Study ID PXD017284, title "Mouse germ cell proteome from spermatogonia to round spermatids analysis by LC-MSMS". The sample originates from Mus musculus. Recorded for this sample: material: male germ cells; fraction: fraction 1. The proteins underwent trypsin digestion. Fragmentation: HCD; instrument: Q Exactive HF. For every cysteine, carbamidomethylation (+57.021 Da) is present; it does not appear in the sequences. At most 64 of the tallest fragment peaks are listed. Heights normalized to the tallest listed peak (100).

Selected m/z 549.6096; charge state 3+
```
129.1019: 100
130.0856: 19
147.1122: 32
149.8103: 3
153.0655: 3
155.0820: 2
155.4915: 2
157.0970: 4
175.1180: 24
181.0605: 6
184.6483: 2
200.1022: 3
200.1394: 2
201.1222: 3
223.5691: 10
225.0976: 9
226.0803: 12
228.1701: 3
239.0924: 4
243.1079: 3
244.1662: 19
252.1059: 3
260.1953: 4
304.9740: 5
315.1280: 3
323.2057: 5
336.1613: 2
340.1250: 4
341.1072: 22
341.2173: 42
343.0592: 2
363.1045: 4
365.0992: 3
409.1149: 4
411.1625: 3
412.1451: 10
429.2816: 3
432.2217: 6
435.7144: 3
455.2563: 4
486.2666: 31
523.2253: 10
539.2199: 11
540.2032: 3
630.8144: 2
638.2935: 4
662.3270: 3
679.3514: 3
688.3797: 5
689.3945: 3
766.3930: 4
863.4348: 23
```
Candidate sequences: {"QNDAQVKPSSHNPPK": "99%"}
Mods: none; Formula: C69H111N23O24; Error: -6.2 ppm; Protein: E3 ubiquitin-protein ligase UHRF2 (Uhrf2, Q7TMI3); Protein positions: 85-99; Taxon: Mus musculus; Observed mass: 1645.807 Da; Residues the ladder does not order: Q1-N2, D3-K7, P8-S9, S10-H11
Fragment matches: y1-H2O 129.1019, y3 341.2173, y1 147.1122, y8 863.4348, b3-NH3 341.1072, y1-NH3 130.0856, y2 244.1662, b2-NH3 226.0803, b5-H2O 539.2199, internal PSSHN 523.2253, b4-NH3 412.1451, b2-H2O 225.0976, y8++ 432.2217, y3-H2O 323.2057, b3-H2O 340.1250, b6-H2O 638.2935, y4 455.2563, internal AQ 200.1022, b4-H2O 411.1625, internal DAQ 315.1280, y6 679.3514, b5-NH3 540.2032, b2 243.1079, internal VK 228.1701, y6-NH3 662.3270